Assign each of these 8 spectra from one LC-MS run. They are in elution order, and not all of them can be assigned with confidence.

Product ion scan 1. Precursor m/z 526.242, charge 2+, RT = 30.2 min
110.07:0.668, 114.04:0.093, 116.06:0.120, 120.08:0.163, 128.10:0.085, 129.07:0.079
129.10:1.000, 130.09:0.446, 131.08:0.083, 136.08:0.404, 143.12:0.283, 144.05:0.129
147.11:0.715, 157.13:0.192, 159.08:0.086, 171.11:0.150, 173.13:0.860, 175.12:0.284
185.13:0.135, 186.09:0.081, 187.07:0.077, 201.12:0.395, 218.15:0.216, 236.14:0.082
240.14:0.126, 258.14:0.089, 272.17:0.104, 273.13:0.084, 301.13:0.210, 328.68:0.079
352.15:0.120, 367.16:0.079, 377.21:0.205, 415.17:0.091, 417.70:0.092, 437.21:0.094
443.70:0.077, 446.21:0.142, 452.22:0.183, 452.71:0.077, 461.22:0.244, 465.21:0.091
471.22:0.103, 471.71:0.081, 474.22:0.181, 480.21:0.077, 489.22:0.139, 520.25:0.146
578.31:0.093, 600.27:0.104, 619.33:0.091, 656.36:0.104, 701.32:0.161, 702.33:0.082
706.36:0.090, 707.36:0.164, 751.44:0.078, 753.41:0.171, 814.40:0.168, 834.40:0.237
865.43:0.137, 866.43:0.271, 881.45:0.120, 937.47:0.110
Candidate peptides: no reliable match

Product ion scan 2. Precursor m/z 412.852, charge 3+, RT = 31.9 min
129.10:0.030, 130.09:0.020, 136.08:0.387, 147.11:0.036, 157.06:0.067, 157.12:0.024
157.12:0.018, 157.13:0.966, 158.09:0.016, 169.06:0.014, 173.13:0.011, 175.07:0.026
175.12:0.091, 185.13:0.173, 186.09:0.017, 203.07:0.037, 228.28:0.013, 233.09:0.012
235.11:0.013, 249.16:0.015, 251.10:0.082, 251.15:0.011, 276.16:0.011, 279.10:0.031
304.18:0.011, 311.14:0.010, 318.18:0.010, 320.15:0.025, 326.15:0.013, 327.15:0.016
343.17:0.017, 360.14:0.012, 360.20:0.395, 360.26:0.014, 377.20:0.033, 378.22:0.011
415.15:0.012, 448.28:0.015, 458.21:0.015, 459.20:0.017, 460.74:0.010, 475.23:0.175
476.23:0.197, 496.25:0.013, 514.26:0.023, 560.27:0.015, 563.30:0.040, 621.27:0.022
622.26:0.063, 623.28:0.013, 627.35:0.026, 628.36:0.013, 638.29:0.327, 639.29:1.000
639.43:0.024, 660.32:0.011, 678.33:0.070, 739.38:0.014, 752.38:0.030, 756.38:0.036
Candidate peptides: not identified

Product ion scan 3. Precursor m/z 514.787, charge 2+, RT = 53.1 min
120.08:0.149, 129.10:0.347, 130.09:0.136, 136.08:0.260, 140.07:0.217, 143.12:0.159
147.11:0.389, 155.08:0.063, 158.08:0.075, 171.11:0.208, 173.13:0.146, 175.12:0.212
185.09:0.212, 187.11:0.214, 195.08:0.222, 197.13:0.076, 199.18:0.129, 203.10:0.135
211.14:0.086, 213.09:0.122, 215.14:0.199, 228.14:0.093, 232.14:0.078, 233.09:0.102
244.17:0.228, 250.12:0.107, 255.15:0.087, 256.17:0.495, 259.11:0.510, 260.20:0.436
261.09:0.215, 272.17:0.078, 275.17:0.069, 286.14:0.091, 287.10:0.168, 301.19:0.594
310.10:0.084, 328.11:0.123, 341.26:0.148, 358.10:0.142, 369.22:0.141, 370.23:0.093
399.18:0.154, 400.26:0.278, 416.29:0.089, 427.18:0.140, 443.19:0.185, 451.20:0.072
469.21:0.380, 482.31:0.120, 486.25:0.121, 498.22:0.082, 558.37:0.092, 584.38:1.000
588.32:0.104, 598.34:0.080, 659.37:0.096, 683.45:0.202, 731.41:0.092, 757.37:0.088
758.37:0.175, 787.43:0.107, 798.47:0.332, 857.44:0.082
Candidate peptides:
1. ETDVALVGPK, 99%
Explained intensity: 34%
Cleavages seen: 7 of 9
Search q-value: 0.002
Protein: NADH-ubiquinone oxidoreductase 75 kDa subunit, mitochondrial (A0A8R2AP21)
Species: Bombyx mori
Labelled peaks: y1 (147.11); y2 (244.17); y3 (301.19); y4 (400.26); y6 (584.38); y7 (683.45); y8 (798.47); y1-H2O (129.10); y1-NH3 (130.09); b2-H2O (213.09); b3-H2O (328.11); b4-H2O (427.18); b5-H2O (498.22); a2 (203.10)

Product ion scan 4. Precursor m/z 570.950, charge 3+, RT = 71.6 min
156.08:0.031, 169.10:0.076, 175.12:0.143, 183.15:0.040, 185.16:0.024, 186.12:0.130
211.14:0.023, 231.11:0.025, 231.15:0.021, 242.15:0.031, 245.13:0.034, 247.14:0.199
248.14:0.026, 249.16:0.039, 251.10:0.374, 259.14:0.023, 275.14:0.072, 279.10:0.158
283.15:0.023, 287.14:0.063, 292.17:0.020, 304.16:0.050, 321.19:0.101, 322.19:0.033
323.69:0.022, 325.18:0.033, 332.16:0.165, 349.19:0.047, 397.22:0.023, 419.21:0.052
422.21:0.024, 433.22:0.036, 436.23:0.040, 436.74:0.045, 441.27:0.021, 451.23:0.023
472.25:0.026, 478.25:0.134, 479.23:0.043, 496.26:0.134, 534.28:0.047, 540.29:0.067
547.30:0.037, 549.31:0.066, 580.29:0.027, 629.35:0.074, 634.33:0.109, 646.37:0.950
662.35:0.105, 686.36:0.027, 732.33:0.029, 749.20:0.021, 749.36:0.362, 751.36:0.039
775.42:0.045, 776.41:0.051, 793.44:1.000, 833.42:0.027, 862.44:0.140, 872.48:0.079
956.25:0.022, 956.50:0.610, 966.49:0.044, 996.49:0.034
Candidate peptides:
1. QFYIGDDPITEEKR, 65%
Labelled peaks: y1 (175.12); y5 (662.35); y6 (775.42); y7 (872.48); y7(2+) (436.74); y10(2+) (580.29); a2 (248.14)

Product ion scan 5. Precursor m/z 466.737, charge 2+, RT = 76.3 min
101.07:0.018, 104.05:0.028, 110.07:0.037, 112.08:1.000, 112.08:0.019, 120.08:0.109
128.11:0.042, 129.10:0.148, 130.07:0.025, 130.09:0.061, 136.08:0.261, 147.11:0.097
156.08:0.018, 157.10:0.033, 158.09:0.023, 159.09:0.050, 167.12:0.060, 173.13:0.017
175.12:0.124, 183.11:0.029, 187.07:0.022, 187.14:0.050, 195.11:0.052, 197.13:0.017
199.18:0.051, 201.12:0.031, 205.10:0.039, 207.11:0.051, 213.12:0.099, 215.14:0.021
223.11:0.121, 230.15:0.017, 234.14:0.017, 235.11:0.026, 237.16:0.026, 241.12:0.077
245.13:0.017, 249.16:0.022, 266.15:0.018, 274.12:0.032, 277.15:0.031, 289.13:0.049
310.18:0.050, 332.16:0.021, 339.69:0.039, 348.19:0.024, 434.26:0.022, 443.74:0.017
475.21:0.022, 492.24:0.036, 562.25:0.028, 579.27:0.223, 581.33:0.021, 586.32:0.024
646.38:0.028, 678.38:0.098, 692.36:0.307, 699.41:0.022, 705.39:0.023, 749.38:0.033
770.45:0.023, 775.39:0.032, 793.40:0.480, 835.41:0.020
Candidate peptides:
1. [+42.0106]-PTVTETSR, 45%
Labelled peaks: y1 (175.12); y4 (492.24); y6 (692.36); y7 (793.40); b2 (241.12); y1-NH3 (158.09); y4-NH3 (475.21); y7-H2O (775.39); b2-H2O (223.11); a1 (112.08); a2 (213.12); internal TV-CO (173.13); internal TV-H2O (183.11); internal TV (201.12)

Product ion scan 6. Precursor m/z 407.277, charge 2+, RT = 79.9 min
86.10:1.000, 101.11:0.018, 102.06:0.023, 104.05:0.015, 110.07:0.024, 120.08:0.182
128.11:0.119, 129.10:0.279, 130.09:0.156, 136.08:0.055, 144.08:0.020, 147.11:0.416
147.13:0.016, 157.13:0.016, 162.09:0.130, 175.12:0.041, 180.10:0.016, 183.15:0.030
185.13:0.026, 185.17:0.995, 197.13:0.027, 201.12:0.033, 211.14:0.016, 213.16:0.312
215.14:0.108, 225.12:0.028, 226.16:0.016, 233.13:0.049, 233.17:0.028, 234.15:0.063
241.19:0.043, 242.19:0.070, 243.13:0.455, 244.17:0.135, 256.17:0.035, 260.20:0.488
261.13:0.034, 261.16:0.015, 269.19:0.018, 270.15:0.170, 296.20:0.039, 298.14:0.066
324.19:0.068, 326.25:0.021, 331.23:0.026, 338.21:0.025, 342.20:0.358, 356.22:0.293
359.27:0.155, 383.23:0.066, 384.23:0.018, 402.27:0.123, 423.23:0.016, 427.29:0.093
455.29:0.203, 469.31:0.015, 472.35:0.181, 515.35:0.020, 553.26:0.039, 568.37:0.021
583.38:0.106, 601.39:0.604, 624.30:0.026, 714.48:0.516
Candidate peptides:
1. VLELVIK, 95%
Explained intensity: 79%
Cleavages seen: 6 of 6
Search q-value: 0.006
Protein: CYP4L6 (CYP4L6, B1AAB4)
Species: Bombyx mori
Labelled peaks: y1 (147.11); y2 (260.20); y3 (359.27); y4 (472.35); y5 (601.39); y6 (714.48); b2 (213.16); b3 (342.20); b4 (455.29); y1-H2O (129.10); y1-NH3 (130.09); y2-H2O (242.19); y5-H2O (583.38); b3-H2O (324.19); a2 (185.17); a4 (427.29); internal LE-CO (215.14); internal LE-H2O (225.12); internal LE (243.13); internal LVI (326.25); internal LEL-H2O (338.21); internal LEL (356.22); imm. L/I (86.10); imm. K (101.11); imm. E (102.06)

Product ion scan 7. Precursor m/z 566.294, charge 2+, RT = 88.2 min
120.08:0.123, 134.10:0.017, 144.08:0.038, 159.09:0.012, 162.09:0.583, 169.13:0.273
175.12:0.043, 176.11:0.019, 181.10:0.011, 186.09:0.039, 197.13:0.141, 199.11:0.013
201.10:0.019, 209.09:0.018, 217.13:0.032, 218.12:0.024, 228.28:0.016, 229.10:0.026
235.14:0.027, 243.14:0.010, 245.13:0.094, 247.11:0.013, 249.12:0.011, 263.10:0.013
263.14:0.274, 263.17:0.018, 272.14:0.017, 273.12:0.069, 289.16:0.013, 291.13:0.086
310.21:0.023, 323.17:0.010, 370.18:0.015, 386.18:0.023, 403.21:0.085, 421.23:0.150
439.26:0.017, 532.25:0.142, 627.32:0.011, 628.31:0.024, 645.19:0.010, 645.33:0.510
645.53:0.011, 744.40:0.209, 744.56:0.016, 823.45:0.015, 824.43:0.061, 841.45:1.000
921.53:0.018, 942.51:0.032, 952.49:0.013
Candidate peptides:
1. MLELLENGGR, 90%
Explained intensity: 22%
Cleavages seen: 6 of 9
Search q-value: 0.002
Labelled peaks: y1 (175.12); y3 (289.16); y4 (403.21); y5 (532.25); y6 (645.33); y6(2+) (323.17); b2 (245.13); y3-NH3 (272.14); y4-NH3 (386.18); y6-H2O (627.32); y6-NH3 (628.31)

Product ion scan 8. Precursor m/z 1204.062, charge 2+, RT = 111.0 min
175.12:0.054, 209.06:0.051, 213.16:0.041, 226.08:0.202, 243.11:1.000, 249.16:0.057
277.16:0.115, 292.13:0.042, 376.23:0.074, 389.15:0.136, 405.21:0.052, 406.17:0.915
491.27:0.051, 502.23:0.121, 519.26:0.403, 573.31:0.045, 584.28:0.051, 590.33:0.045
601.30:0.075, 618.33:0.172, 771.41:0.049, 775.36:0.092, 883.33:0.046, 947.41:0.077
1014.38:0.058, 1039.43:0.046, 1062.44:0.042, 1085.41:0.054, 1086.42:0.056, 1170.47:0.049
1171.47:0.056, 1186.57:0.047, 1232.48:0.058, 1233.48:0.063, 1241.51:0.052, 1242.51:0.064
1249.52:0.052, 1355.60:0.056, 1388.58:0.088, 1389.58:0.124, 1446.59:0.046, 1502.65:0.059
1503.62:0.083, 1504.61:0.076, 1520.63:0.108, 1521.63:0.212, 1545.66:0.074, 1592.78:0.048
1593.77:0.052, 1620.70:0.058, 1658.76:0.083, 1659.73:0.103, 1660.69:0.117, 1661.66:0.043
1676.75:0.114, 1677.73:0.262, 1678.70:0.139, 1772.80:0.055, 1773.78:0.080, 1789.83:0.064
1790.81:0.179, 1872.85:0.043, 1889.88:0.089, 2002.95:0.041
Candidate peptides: no confident match

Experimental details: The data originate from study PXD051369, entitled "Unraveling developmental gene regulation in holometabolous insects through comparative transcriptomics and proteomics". Species sampled: Bombyx mori. Sample details: material: whole animal; time: pupa, day 3 post-pupation; stage: pupa. Protein cleavage by trypsin. Acquired on Orbitrap Exploris 480 with HCD.